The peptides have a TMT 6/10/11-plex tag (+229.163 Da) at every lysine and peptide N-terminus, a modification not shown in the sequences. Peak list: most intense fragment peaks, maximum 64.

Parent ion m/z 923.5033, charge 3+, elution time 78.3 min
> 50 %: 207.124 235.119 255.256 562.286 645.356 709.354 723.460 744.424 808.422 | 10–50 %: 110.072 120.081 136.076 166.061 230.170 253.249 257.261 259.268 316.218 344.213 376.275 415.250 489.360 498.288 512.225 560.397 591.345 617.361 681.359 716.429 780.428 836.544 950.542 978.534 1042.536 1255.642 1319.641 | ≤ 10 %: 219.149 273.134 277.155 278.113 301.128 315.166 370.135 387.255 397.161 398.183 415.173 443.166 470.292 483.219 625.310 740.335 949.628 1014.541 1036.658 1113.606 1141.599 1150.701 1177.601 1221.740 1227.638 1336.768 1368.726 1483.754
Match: NAM[+15.9949]FVPHYNLN[+0.9840]ANSIIYALK
Estimated probability: 75%
Close rivals: NAM[+15.9949]FVPHYNLNANSIIYALK picked at isotope +1 20%
The 1 Da shift has two readings: isotope or deamidation.
Precursor neutral mass: 2767.488 Da
Peaks accounted for for the first candidate: 376.275 y1 +K, 489.360 y2 +L, 560.397 y3 +A, 723.460 y4 +Y, 836.544 y5 +I, 949.628 y6 +I, 1036.658 y7 +S, 1150.701 y8 +N, 1221.740 y9 +A, 1336.768 y10 +N[+0.9840], 344.213 b1 +N, 415.250 b2 +A, 562.286 b3 +M[+15.9949], 709.354 b4 +F, 808.422 b5 +V, 1042.536 b7 +PH, 1319.641 b9 +YN, 716.429 y11-H2O^2, 498.288 b3-CH4SO, 645.356 b4-CH4SO, 744.424 b5-CH4SO, 978.534 b7-CH4SO, 1141.599 b8-CH4SO, 1255.642 b9-CH4SO, 1368.726 b10-CH4SO, 1483.754 b11-CH4SO, 316.218 a1, 387.255 a2, 681.359 a4, 780.428 a5, 1014.541 a7, 207.124 int PH-CO, 235.119 int PH, 273.134 int HY-CO, 277.155 int IY, 278.113 int YN, 301.128 int HY, 315.166 int NSI, 398.183 int PHY, 415.173 int HYN, 512.225 int PHYN, 625.310 int PHYNL, 740.335 int PHYNLN[+0.9840], 110.072 imm(H), 120.081 imm(F), 136.076 imm(Y), 230.170 whole tag

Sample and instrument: The sample derives from Lathyrus oleraceus subsp. oleraceus. Sample conditions: material: seed protein isolate. Proteolytic enzyme: trypsin. Run on Q Exactive.